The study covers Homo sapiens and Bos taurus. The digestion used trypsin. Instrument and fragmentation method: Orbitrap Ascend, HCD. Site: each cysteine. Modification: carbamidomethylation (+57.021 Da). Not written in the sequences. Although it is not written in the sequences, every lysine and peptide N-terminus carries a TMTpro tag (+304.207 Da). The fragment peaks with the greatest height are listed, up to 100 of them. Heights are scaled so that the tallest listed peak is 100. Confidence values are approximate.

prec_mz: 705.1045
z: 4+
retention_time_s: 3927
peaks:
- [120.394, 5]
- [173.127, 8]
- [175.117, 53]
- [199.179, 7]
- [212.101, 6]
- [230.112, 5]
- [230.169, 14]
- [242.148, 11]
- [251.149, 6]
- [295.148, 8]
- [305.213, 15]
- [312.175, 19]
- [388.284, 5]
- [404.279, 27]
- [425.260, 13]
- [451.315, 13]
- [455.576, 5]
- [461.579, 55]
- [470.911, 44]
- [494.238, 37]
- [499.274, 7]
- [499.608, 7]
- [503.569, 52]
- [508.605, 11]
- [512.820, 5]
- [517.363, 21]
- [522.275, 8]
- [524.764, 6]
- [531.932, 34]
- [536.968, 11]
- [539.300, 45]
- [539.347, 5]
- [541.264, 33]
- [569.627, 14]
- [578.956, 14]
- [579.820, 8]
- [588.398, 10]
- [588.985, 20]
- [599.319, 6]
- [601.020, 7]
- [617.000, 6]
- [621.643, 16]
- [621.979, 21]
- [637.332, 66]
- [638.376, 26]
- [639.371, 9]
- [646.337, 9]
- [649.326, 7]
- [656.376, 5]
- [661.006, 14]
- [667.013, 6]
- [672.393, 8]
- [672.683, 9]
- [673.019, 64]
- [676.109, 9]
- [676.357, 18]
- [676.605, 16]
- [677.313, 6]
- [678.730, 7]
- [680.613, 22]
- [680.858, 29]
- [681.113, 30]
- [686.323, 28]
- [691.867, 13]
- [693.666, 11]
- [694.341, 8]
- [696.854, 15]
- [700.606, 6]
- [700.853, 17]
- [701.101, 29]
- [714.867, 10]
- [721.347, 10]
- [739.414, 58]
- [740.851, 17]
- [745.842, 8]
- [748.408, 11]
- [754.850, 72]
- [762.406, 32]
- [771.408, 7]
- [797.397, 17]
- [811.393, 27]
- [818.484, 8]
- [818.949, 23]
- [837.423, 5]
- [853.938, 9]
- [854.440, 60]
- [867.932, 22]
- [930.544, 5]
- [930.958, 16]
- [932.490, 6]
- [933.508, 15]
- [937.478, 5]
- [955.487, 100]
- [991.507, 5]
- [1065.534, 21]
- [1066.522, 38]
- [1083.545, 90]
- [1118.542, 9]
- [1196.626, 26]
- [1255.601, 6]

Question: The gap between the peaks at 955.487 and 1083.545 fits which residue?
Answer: That is a gap of 128.058, so it matches glutamine (Q) (residue mass 128.059).

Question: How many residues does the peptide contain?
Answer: Length: 21 residues.

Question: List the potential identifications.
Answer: VLATEDRS[Phospho]DHLIQTDTVNLHR, probability 0.95

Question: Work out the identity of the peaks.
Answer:
- y1, 175.117
- int QT-H2O, 212.101
- int QT, 230.112
- int IQ, 242.148
- int HL, 251.149
- y2-NH3, 295.148
- intact tag, 305.213
- y2, 312.175
- b1, 404.279
- y3, 425.260
- b10+++, 503.569
- b2, 517.363
- y4-NH3, 522.275
- y4, 539.300
- b11+++, 541.264
- b12+++, 578.956
- b8-H3PO4++, 579.820
- b3, 588.398
- b13+++, 621.643
- b13+++ iso1, 621.979
- b9-H3PO4++, 637.332
- b9-H2O++, 677.313
- parent-H3PO4++++, 680.613
- parent-H3PO4++++ iso1, 680.858
- parent-H3PO4++++ iso2, 681.113
- b9++, 686.323
- b15+++, 693.666
- parent-H2O++++, 700.606
- parent-NH3++++, 700.853
- parent-NH3++++ iso1, 701.101
- y6, 739.414
- b10-H2O++, 745.842
- b10++, 754.850
- b11-H3PO4++, 762.406
- b11++, 811.393
- b5, 818.484
- b12-H3PO4++, 818.949
- y7, 854.440
- b12++, 867.932
- b6, 933.508
- y8-H2O, 937.478
- y8, 955.487
- y9-H2O, 1065.534
- y9-NH3, 1066.522
- y9, 1083.545
- y10, 1196.626

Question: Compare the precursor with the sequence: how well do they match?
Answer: theoretical_mz=705.1108; error=-9.0 ppm.

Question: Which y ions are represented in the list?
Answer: y1, y2, y3, y4, y6, y7, y8, y9 and y10.

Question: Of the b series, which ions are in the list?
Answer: b1, b2, b3, b5, b6, b9, b10, b11, b12, b13 and b15.